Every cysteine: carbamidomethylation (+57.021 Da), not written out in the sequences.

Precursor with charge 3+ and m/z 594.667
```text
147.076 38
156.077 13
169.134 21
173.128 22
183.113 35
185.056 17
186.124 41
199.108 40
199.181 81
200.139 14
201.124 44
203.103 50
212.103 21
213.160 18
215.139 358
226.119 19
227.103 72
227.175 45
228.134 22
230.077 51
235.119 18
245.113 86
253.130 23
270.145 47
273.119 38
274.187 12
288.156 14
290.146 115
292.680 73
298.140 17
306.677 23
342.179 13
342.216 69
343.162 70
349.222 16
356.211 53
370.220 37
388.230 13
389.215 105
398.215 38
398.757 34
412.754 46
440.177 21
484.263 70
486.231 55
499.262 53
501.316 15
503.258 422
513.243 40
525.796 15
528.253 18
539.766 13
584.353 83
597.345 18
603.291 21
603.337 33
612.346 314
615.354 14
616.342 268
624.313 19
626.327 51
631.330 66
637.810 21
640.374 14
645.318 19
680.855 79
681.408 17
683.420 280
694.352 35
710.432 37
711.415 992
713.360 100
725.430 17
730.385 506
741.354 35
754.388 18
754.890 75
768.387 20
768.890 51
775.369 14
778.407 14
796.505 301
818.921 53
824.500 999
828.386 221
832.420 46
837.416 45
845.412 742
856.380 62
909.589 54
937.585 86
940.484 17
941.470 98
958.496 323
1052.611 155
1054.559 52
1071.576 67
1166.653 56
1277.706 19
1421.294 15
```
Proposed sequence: SGPRTLVLLDNLNVRD
Match probability: 99%
Modified residues: none
Molecular formula: C76H132N24O25
Calculated mass: 1780.9795 Da
Matched intensity: 79%
From protein: Dolichyl-diphosphooligosaccharide--protein glycosyltransferase 48 kDa subunit (Ddost, O54734)
Organism: Mus musculus
Order not fixed by the main ion series: S1-R4, R15-D16
Peak assignments:
  290.146 y_2 +RD
  389.215 y_3 +V
  503.258 y_4 +N
  616.342 y_5 +L
  730.385 y_6 +N
  845.412 y_7 +D
  958.496 y_8 +L
  1071.576 y_9 +L
  398.215 b_4
  499.262 b_5 +T
  612.346 b_6 +L
  306.677 b_6++
  711.415 b_7 +V
  356.211 b_7++
  824.500 b_8 +L
  412.754 b_8++
  937.585 b_9 +L
  1052.611 b_10 +D
  1166.653 b_11 +N
  640.374 b_12++ +L
  273.119 y_2-NH3
  486.231 y_4-NH3
  713.360 y_6-NH3
  828.386 y_7-NH3
  940.484 y_8-H2O
  941.470 y_8-NH3
  1054.559 y_9-NH3
  370.220 a_4
  584.353 a_6
  683.420 a_7
  796.505 a_8
  909.589 a_9
  199.181 internal LL-CO
  200.139 internal NL-CO
  213.160 internal LV
  215.139 internal TL
  227.175 internal LL
  228.134 internal NL
  230.077 internal DN
  342.179 internal NLN
  343.162 internal LDN

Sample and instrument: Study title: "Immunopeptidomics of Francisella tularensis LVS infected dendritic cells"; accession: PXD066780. Measurement was carried out with no protease digestion. Acquired on Q Exactive.